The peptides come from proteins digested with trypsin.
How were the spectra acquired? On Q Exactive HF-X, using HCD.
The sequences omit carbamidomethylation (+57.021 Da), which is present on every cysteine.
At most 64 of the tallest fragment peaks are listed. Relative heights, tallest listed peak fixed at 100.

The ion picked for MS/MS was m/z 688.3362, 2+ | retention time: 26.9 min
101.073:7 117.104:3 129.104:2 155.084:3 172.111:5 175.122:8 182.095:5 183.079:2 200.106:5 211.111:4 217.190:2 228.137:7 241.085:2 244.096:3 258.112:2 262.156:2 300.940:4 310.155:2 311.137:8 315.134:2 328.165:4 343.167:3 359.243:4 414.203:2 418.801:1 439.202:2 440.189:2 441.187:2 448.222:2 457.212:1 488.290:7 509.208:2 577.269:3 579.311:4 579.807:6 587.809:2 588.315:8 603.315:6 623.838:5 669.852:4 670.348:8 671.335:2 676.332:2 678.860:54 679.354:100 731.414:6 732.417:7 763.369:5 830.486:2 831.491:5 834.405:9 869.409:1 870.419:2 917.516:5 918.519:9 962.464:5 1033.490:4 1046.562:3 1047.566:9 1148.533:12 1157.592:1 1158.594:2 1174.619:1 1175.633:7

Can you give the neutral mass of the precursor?
Evaluating 2 × (m/z − 1.00728) gives 1374.658 Da.

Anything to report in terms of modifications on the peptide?
No reportable modification.

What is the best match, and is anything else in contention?
VQDAQASVEGESR [near certain]

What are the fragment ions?
immonium Q: 101.073
y1: 175.122
b2-NH3: 211.111
b2: 228.137
y2: 262.156
b3: 343.167
b4: 414.203
y4: 448.222
y5: 577.269
y6: 676.332
y7: 763.369
y8: 834.405
y9: 962.464
y10: 1033.490
y11: 1148.533
Likely also present: QAQESVKDEAIR/2 at m/z 687.37, with b2 200.106, b3 328.165, y3 359.243, b4 457.212, y4 488.290, y5 603.315, y6 731.414, y7 830.486, y8 917.516, y9 1046.562, y10 1174.619